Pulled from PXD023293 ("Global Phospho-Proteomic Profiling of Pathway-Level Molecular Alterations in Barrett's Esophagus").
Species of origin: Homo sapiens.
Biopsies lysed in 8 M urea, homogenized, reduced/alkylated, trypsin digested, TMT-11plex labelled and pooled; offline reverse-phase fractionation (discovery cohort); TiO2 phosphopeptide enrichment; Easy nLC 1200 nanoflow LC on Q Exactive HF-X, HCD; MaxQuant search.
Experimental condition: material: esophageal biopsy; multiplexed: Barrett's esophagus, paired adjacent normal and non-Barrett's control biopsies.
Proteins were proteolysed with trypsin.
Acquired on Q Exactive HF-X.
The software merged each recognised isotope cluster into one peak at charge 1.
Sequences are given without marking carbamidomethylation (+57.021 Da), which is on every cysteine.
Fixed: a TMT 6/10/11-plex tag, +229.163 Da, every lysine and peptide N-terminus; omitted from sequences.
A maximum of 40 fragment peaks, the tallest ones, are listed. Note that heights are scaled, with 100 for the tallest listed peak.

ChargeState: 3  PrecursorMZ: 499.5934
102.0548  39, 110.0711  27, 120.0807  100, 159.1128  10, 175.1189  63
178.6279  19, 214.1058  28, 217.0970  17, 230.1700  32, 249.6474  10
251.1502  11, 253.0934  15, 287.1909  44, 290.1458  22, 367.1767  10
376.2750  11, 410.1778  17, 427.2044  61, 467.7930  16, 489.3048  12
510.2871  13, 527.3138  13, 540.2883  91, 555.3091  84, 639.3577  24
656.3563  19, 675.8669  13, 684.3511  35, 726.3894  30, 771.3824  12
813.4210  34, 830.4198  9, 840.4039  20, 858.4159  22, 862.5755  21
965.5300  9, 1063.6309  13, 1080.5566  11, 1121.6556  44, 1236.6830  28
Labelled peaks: 102.0548 imm(E), 110.0711 imm(H), 175.1189 y1, 214.1058 y3^2, 230.1700 intact tag, 251.1502 int IH, 253.0934 int HD, 287.1909 b1, 290.1458 y2, 410.1778 y3-NH3, 427.2044 y3, 527.3138 a4, 540.2883 y4, 555.3091 b4, 639.3577 y5, 656.3563 a5, 684.3511 b5, 726.3894 y6, 771.3824 b6, 813.4210 y7, 830.4198 a7, 840.4039 b7-H2O, 858.4159 b7
Peptide matches:
#1 GPNGESSVIHDR, 99%
Mods: only the fixed ones | Chemical formula: C59[13C]4H102N19[15N]O22 | Monoisotopic mass: 1495.7582 Da | Precursor mass error: +0.1 ppm | Matched intensity: 68% | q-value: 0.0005 | Protein match: Periplakin (PPL, O60437) | Protein positions: 1702-1713 | Neutral mass: 1495.758 Da | Order not shown by the fragments: P2-G4